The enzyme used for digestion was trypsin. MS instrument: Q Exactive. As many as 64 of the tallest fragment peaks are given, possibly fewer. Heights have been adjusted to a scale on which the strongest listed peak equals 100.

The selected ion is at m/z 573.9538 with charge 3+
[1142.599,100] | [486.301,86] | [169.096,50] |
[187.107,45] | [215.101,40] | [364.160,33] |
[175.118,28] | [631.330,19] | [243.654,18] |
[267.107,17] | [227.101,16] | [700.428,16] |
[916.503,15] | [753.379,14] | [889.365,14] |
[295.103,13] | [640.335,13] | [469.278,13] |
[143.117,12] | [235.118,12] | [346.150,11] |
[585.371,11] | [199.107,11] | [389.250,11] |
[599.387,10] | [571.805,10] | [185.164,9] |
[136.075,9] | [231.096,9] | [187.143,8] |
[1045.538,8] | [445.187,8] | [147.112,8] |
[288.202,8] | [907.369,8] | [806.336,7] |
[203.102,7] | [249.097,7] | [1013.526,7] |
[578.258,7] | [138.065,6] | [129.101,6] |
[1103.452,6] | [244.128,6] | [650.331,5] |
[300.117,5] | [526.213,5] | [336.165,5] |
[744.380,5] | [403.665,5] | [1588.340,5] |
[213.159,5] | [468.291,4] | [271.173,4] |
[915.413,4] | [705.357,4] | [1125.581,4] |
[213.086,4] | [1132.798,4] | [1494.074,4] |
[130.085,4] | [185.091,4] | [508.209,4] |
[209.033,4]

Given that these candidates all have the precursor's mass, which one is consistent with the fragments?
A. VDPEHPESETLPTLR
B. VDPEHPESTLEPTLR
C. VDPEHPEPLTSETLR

(A)
Count of matched b and y ions: 15 for A, 13 for B and 11 for C.

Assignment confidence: 99%
What each peak is: 175.118 y1; 185.091 int. DP-CO; 187.107 a2; 199.107 int. PT; 203.102 int. ET-CO; 213.086 int. DP; 215.101 b2; 227.101 int. PE; 231.096 int. ET; 235.118 int. HP; 243.654 y4 2+; 249.097 int. EH-H2O; 267.107 int. EH; 271.173 y2-NH3; 288.202 y2; 346.150 int. PEH-H2O; 364.160 int. PEH; 389.250 y3; 468.291 y4-H2O; 469.278 y4-NH3; 486.301 y4; 571.805 y10 2+; 578.258 b5; 599.387 y5; 631.330 y11-H2O 2+; 640.335 y11 2+; 700.428 y6; 744.380 y13-H2O 2+; 753.379 y13 2+; 916.503 y8; 1045.538 y9; 1103.452 b10-H2O; 1125.581 y10-NH3; 1142.599 y10